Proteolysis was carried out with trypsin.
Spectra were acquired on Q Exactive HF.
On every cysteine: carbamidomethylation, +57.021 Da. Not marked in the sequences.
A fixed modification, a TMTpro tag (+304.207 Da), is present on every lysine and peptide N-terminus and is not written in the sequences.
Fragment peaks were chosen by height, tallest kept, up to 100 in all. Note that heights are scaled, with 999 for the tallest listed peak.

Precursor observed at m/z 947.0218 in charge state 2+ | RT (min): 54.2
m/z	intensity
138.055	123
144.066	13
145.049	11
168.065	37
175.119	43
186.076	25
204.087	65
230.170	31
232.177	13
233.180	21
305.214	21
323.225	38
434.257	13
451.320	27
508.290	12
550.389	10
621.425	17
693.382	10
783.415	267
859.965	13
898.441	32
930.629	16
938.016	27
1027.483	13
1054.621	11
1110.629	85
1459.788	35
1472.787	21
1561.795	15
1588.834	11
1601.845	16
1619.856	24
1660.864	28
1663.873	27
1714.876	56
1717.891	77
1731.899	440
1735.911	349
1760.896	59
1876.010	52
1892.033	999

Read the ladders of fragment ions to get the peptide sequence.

Precursor (2+) at m/z 947.0218: neutral mass 1892.029 Da.

y series (read from the C-terminus; start 19.018, water plus a proton):
y1 175.119: +156.101 = R
y 508.290: +333.171 = unidentified residues
y 783.415: +275.125 = a gap, perhaps F + Q
y 898.441: +115.026 = D
y 1027.483: +129.042 = E
y 1459.788: +432.305 = K(+304.21)
What remains between the final y ion and the whole peptide (MH+)? 433.25 = E with the terminal +304.21

In the b series, reading runs from the N-terminus and begins at a proton (1.007):
b1 434.257: +433.250 = E with the terminal +304.21
b 1110.629: +676.372 = unidentified residues
b 1472.787: +362.158 = unidentified residues
b 1619.856: +147.069 = F
From the final b ion to the whole peptide (MH+ minus water): 255.17 = a gap, perhaps R + V

Given the precursor mass, the b ion at 1472.787 and the y ion at 508.290 break bonds that are 87.03 apart: S
Given the precursor mass, the b ion at 1619.856 and the y ion at 175.119 break bonds that are 99.07 apart: V

The steps fix EKED{275.125}SFVR, where a mass stands for residues that they leave open.

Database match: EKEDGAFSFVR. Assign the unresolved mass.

Gap 275.125 -> GAF (275.127)
Calculated mass 1892.029 Da; observed 1892.029 Da.

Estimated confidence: high
What each peak is: 175.119 (y1); 508.290 (y4); 783.415 (y7); 898.441 (y8); 1027.483 (y9); 1459.788 (y10); 434.257 (b1); 1110.629 (b4); 693.382 (b7++); 1472.787 (b8); 1619.856 (b9); 859.965 (b10++); 1601.845 (b9-H2O); 938.016 (parent-H2O++); 305.214 (intact tag)